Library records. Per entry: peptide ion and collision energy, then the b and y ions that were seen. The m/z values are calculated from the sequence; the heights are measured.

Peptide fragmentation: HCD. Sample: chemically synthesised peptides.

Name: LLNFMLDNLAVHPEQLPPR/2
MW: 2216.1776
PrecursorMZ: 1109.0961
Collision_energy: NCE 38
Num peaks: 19
175.119 21 y1
227.175 20 b2
272.172 4 y2
341.218 42 b3
369.224 48 y3
482.309 10 y4
488.287 9 b4
610.367 13 y5
619.327 7 b5
836.462 100 y7
973.514 62 b17²⁺
973.521 62 y8
1072.590 30 y9
1074.565 3 b9
1143.627 42 y10
1256.711 10 y11
1370.754 22 y12
1485.781 18 y13
1598.865 12 y14

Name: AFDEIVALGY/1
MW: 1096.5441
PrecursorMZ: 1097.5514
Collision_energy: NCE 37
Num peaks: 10
182.081 5 y1
219.113 33 b2
239.103 9 y2
334.140 100 b3
352.187 3 y3
423.224 1 y4
463.182 64 b4
576.266 14 b5
675.335 3 b6
746.372 1 b7

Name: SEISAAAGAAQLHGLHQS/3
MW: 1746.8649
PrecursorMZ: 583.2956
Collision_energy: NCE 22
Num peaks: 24
217.082 49 b2
234.108 2 y2
330.166 14 b3
371.167 3 y3
417.198 6 b4
460.241 2 y8²⁺
488.235 3 b5
495.759 2 y9²⁺
531.278 3 y10²⁺
541.273 6 y5
559.272 4 b6
559.789 24 y11²⁺
595.307 28 y12²⁺
630.309 3 b7
630.826 43 y13²⁺
666.344 34 y14²⁺
678.332 3 y6
709.860 100 y15²⁺
757.889 3 b16²⁺
766.402 63 y16²⁺
791.416 2 y7
919.474 1 y8
990.512 2 y9
1118.570 1 y11

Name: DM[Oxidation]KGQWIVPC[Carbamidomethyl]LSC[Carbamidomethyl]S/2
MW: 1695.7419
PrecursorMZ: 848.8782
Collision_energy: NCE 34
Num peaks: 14
106.050 9 y1
263.070 6 b2
266.081 36 y2
353.113 13 y3
391.165 5 b3
438.208 4 b7²⁺
448.186 8 b4
466.197 5 y4
576.245 9 b5
723.280 100 y6
762.324 7 b6
822.348 25 y7
875.408 16 b7
974.476 28 b8

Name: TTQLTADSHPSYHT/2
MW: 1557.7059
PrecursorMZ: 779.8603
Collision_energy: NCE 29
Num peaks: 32
120.066 1 y1
203.103 18 b2
257.124 25 y2
331.161 49 b3
414.685 1 y7²⁺
420.188 6 y3
444.245 27 b4
472.199 1 y8²⁺
507.220 8 y4
507.717 3 y9²⁺
545.293 9 b5
558.241 8 y10²⁺
604.273 100 y5
614.783 10 y11²⁺
616.330 3 b6
651.802 2 b12²⁺
678.813 26 y12²⁺
720.331 18 b13²⁺
729.336 17 y13²⁺
731.357 4 b7
741.331 13 y6
818.389 3 b8
828.363 28 y7
943.390 27 y8
955.448 13 b9
1014.428 50 y9
1052.501 1 b10
1115.475 90 y10
1139.533 2 b11
1228.559 41 y11
1302.596 7 b12
1356.618 7 y12

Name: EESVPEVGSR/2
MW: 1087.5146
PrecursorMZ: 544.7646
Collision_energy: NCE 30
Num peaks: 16
175.119 3 y1
259.092 8 b2
262.151 1 y2
319.172 4 y3
322.672 24 y6²⁺
346.124 7 b3
372.206 1 y7²⁺
415.722 1 y8²⁺
418.241 6 y4
445.193 1 b4
480.243 1 y9²⁺
547.283 3 y5
644.336 100 y6
743.405 4 y7
830.437 15 y8
959.479 1 y9

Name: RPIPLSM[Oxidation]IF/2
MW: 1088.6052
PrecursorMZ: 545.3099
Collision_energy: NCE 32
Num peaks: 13
166.086 65 y1
232.653 11 b4²⁺
254.161 10 b2
279.170 21 y2
289.195 4 b5²⁺
332.711 4 b6²⁺
367.245 38 b3
406.228 7 b7²⁺
577.382 30 b5
664.414 20 b6
723.375 7 y6
811.449 100 b7
924.534 19 b8

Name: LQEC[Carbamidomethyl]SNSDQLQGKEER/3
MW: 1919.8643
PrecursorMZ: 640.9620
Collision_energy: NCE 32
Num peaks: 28
175.119 14 y1
242.150 58 b2
304.162 16 y2
309.664 3 y5²⁺
371.193 13 b3
373.693 4 y6²⁺
430.235 4 y7²⁺
433.204 17 y3
494.265 10 y8²⁺
531.223 2 b4
551.778 7 y9²⁺
561.299 5 y4
595.294 18 y10²⁺
618.321 46 y5
652.315 20 y11²⁺
695.831 42 y12²⁺
746.379 29 y6
775.847 56 y13²⁺
840.368 100 y14²⁺
859.463 16 y7
904.397 5 y15²⁺
934.357 3 b8
987.522 15 y8
1062.416 2 b9
1102.549 7 y9
1189.581 10 y10
1303.624 4 y11
1390.656 6 y12

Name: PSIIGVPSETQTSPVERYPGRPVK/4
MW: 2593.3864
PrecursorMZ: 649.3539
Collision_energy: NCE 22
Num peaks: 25
147.113 2 y1
185.092 15 b2
298.176 16 b3
411.260 22 b4
433.251 5 y11³⁺
462.261 2 y12³⁺
468.282 13 b5
495.944 4 y13³⁺
538.630 4 y14³⁺
567.350 100 b6
572.313 15 y15³⁺
615.327 3 y16³⁺
649.372 54 y11²⁺
653.409 4 y6
676.688 54 y18³⁺
692.888 29 y12²⁺
728.718 4 y20³⁺
743.412 49 y13²⁺
751.435 4 b8
766.413 3 y21³⁺
807.442 17 y14²⁺
857.965 13 y15²⁺
880.477 11 b9
981.525 3 b10
1014.529 4 y18²⁺

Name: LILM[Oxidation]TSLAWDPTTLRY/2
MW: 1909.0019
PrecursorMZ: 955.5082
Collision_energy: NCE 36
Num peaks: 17
227.175 19 b2
338.182 4 y2
340.259 6 b3
451.266 3 y3
487.295 1 b4
526.264 1 y8²⁺
552.314 4 y4
588.343 3 b5
653.362 2 y5
750.414 100 y6
865.441 7 y7
1051.521 10 y8
1122.558 13 y9
1160.602 1 b10
1235.642 5 y10
1322.674 6 y11
1423.722 5 y12